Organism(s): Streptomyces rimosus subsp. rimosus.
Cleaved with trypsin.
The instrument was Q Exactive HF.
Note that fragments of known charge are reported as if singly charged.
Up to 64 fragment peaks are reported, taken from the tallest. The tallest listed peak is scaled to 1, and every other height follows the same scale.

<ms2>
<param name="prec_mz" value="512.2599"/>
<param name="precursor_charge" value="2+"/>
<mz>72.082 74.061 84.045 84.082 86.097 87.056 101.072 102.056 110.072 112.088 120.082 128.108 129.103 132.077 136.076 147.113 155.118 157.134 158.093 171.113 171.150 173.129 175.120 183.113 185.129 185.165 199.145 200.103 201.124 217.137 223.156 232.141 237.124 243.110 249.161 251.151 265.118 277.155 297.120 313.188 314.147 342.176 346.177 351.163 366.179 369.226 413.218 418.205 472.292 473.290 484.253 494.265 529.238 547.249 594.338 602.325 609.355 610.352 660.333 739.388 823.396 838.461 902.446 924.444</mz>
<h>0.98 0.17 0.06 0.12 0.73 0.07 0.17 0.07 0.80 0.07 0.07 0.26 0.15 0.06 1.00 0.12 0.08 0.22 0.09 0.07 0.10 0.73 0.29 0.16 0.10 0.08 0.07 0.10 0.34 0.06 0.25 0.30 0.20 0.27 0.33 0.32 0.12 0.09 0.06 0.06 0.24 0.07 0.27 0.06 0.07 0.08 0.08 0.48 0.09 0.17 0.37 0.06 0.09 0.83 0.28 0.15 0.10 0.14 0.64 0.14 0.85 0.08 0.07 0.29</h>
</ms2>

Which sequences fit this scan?
VTYIEGEGR
ID confidence: 0.99

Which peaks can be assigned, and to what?
- 175.120: y1
- 232.141: y2
- 418.205: y4
- 547.249: y5
- 660.333: y6
- 823.396: y7
- 924.444: y8
- 201.124: b2
- 158.093: y1-NH3
- 529.238: y5-H2O
- 183.113: b2-H2O
- 346.177: b3-H2O
- 173.129: a2
- 237.124: internal TY-CO
- 249.161: internal YI-CO
- 265.118: internal TY
- 277.155: internal YI
- 72.082: immonium V
- 74.061: immonium T
- 84.045: immonium E-H2O
- 86.097: immonium L/I
- 102.056: immonium E
- 112.088: immonium R-NH3
- 136.076: immonium Y

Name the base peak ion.
m/z 136.076 represents immonium Y, namely the immonium ion of tyrosine.